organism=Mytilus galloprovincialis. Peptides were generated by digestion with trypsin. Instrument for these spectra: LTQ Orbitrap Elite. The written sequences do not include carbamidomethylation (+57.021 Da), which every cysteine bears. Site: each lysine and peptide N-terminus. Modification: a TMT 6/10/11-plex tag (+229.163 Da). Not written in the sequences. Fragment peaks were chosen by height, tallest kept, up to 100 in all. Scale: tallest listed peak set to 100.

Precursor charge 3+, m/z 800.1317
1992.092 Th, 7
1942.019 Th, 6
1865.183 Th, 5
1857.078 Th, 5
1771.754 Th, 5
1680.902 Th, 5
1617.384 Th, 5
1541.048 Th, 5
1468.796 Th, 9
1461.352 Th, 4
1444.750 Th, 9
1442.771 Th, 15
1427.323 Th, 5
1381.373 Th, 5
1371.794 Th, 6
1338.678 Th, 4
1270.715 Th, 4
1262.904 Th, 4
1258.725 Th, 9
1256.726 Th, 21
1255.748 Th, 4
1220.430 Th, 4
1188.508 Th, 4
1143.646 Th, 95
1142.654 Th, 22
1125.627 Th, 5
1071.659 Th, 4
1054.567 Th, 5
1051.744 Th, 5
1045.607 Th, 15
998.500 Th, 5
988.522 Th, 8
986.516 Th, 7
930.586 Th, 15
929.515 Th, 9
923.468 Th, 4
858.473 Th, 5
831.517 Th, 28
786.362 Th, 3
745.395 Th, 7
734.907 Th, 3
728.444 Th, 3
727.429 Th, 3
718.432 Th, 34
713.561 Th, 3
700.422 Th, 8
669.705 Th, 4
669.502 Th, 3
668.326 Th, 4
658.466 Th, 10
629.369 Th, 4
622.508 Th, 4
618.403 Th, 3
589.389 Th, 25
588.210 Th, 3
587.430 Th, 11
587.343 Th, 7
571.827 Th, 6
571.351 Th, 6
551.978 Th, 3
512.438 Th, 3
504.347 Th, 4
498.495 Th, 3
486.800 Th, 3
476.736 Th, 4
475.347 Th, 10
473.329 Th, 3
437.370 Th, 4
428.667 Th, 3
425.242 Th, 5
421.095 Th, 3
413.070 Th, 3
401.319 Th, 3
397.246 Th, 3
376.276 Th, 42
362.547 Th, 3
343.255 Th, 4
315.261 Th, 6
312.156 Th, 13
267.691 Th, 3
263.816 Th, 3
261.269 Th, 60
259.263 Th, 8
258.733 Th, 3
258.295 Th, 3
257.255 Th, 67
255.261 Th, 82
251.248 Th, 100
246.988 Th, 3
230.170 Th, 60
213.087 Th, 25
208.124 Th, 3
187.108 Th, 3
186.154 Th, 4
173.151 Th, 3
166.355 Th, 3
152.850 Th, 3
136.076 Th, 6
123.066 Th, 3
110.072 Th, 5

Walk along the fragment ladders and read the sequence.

Taking the precursor at m/z 800.1317 with its charge of 3+, we get a neutral mass of 2397.373 Da.

The y ions, taken from the C-terminus, build up from water plus a proton (19.018):
y1 376.276: +357.258 = K(+229.16)
y2 475.347: +99.071 = V
y3 589.389: +114.042 = N
y4 718.432: +129.043 = E
y5 831.517: +113.085 = L/I
y6 930.586: +99.069 = V
y7 1045.607: +115.021 = D
y8 1142.654: +97.047 = P
y9 1255.748: +113.094 = L/I
Subtract the last y ion from the whole peptide (MH+): 1142.63 = a stretch of undetermined residues

b series read N-terminus first; origin at a proton (1.007):
b1 587.430: +586.423 = K(+229.16) with the terminal +229.16
b2 658.466: +71.036 = A
b(n) 1143.646: +485.180 = a stretch of undetermined residues
b(n) 1256.726: +113.080 = L/I
b(n) 1468.796: +212.070 = a gap consistent with D + P

From these steps alone: KA(485.180 Da)LPDVLENVK. L = Leu or Ile.

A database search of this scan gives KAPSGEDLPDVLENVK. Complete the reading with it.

- PSGED: calculated 485.176, observed 485.180
Peptide mass: 2397.372 Da (calculated).

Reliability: 0.99
Ions assigned: 230.170 = cleaved tag | 312.156 = int(PDV) | 376.276 = y1 | 425.242 = int(LPDV) | 475.347 = y2 | 587.430 = b1 | 589.389 = y3 | 658.466 = b2 | 668.326 = int(PDVLEN) | 700.422 = y4-H2O | 718.432 = y4 | 734.907 = b10^2 | 831.517 = y5 | 930.586 = y6 | 1045.607 = y7 | 1125.627 = b7-H2O | 1142.654 = y8 | 1143.646 = b7 | 1255.748 = y9 | 1256.726 = b8 | 1468.796 = b10